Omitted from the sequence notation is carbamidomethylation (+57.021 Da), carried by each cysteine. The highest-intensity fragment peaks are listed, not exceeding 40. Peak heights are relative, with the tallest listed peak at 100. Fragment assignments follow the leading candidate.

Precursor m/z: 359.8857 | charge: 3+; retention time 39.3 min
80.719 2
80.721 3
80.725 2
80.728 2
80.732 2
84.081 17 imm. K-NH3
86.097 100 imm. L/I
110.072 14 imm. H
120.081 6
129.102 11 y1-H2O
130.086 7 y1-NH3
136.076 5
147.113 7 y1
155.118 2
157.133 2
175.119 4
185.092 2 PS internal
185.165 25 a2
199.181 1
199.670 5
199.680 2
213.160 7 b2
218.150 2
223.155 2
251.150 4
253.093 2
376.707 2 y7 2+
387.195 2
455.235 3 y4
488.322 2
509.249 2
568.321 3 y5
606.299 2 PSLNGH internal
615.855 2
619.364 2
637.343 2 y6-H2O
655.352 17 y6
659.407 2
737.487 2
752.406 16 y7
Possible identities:
  LVIPSLNGHK (prob. 0.99)
Intensity explained: 80%
Bond coverage: 6 of 9
Measured neutral mass: 1076.635 Da
Order taken from the database: L1-V2, N7-H9

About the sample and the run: The sample material stems from Schistosoma mansoni. The sample: material: esophageal fragment; time: adult, 45 days after mouse infection. Digestion: trypsin.